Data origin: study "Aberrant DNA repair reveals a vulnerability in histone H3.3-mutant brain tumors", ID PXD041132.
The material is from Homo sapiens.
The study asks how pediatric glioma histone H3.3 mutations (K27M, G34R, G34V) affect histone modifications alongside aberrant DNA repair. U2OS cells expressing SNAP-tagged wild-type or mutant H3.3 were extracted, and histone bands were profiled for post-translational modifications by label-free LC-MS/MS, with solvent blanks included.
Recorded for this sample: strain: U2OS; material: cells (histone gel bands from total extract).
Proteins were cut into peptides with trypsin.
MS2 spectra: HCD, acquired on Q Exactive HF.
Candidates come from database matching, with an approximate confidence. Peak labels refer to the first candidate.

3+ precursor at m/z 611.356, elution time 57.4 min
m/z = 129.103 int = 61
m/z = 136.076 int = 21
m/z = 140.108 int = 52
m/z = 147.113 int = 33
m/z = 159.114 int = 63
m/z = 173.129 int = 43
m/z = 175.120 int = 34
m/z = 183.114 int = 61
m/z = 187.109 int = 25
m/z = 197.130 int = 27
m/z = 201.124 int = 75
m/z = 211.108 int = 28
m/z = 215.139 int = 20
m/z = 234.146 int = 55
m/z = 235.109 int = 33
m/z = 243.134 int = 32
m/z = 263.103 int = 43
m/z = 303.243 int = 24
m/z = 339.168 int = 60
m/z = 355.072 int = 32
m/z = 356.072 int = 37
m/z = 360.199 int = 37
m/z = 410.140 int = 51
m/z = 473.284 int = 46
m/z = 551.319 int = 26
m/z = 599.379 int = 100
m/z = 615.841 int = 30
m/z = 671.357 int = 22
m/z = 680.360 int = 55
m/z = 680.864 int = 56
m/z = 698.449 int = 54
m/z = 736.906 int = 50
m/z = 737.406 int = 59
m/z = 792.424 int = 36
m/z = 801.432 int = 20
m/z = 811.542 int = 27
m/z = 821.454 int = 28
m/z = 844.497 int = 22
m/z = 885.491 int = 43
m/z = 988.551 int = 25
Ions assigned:
mz,ion
175.120,y1 +R
360.199,y3 +AN
473.284,y4 +I
885.491,y7 +NNK(+56.03)
187.109,b2 +SV
159.114,a2
Sequence: SVVALHNLINNK(+56.03)IANR, possible
Neutral mass: 1831.046 Da